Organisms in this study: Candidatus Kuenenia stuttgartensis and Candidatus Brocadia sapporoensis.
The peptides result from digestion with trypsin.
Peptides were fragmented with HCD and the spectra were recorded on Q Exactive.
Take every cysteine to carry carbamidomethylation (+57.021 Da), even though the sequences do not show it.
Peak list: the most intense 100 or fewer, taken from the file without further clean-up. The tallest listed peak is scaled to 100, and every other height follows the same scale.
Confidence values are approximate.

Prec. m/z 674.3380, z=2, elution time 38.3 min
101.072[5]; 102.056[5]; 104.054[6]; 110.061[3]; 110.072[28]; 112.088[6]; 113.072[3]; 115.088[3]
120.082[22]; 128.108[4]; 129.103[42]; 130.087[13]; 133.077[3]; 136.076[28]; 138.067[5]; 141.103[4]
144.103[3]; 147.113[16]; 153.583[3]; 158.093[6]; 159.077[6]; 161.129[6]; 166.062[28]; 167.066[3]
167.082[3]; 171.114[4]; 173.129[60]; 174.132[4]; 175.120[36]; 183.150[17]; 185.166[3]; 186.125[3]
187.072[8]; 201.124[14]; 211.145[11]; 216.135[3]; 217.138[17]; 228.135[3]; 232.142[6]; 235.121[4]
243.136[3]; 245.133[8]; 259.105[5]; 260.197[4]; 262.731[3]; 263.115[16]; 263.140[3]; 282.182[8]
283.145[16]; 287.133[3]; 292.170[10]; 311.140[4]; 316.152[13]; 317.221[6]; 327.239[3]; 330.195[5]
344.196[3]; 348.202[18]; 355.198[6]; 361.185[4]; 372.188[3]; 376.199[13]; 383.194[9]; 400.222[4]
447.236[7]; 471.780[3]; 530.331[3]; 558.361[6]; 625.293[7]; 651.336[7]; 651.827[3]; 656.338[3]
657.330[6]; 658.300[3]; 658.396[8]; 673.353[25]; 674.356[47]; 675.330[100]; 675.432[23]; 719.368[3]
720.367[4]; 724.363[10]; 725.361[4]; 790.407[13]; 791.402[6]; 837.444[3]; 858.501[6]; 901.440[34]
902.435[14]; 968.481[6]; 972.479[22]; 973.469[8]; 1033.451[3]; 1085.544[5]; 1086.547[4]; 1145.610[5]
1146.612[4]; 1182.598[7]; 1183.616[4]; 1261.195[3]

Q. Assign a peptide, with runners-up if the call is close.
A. [Formyl]-HPIAPNVTEEGR
P(correct): 0.85

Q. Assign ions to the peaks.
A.
immonium E	102.056
immonium H	110.072
immonium R-NH3	112.088
a1	138.067
y1-NH3	158.093
b1	166.062
b1+i	167.066
y1	175.120
y2	232.142
a2	235.121
b2	263.115
internal PIA	282.182
a3	348.202
y3	361.185
b3	376.199
b4	447.236
y8	901.440
y8+i	902.435
y9	972.479

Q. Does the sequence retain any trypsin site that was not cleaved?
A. No.

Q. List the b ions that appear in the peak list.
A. b1, b2, b3 and b4.

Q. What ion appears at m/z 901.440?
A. m/z 901.440 represents y8, namely the last 8 residues (PNVTEEGR), charge 1+.